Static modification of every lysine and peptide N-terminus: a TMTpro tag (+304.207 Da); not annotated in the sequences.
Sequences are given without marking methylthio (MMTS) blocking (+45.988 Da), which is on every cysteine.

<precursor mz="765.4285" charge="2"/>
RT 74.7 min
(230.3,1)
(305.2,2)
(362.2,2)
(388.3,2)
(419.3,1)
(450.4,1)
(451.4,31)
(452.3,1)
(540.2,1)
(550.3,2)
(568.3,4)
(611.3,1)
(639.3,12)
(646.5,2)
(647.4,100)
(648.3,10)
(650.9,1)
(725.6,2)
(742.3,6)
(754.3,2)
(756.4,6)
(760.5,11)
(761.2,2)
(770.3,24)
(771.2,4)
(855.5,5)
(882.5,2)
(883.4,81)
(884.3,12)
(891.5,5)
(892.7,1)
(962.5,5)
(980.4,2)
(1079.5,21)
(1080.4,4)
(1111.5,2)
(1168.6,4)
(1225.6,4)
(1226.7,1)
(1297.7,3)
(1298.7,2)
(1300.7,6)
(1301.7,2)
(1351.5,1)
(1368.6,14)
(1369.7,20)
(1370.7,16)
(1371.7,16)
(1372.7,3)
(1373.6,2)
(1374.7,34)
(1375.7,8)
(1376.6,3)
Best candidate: GGCAMLPVK
How sure: firm, 99%
Modified residues: only the fixed ones | Elemental formula: C54[13C]14H118N12[15N]4O16S3 | Error: -0.0 ppm | Cleavages seen: 8 of 8 | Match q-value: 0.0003 | Protein: ALK tyrosine kinase receptor (ALK, Q9UM73) | Protein positions: 1286-1294 | Observed mass: 1528.842 Da | Order not shown by the fragments: none
Peak identities: {"b1": 362.2, "y1": 451.4, "y1 isotope": 452.3, "a3": 540.2, "b3": 568.3, "b4": 639.3, "y3": 647.4, "y3 isotope": 648.3, "a5": 742.3, "prec-18^2": 756.4, "y4": 760.5, "b5": 770.3, "b5 isotope": 771.2, "a6": 855.5, "b6": 883.4, "b6 isotope": 884.3, "y5": 891.5, "y5 isotope": 892.7, "y6": 962.5, "b7": 980.4, "b8": 1079.5, "b8 isotope": 1080.4, "y7": 1111.5, "y8": 1168.6}

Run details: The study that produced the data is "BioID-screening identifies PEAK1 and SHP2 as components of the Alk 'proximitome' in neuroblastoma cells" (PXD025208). The sample material stems from Homo sapiens. Experimental condition: strain: neuroblastoma cell line expressing inducible ALK-BirA*; material: cells; extract: streptavidin pull-down of biotinylated proteins. Cleaved with trypsin. Mass spectrometer: Orbitrap Fusion Lumos. Fragmentation method: CID. The fragment scans are low resolution (about ±0.5 m/z).